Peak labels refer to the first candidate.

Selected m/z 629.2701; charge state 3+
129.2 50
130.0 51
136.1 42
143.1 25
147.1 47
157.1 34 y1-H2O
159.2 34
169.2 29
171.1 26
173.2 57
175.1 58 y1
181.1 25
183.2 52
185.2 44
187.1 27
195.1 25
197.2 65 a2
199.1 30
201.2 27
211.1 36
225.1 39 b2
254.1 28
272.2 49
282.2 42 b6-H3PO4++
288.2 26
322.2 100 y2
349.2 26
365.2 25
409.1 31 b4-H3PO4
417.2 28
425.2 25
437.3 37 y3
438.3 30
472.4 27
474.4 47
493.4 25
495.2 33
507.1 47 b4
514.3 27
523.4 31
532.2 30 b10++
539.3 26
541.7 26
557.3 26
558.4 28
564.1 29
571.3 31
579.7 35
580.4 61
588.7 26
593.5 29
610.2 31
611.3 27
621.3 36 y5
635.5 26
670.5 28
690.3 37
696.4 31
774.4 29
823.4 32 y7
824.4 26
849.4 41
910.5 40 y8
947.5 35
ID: SHS[Phospho]DPGITTSSDIADFR (prob. 75%); else S[Phospho]HSDPGITTSSDIADFR (prob. 20%)
The fragments leave the site open.
Protein: Protein ENTREP3 (Entrep3, Q5HZJ5); Residues: 492-508; Protein's organism: Mus musculus; Observed mass: 1884.788 Da

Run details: Sample origin: Mus musculus. The instrument was Orbitrap Fusion Lumos. Fragment m/z values are accurate only to about 0.5.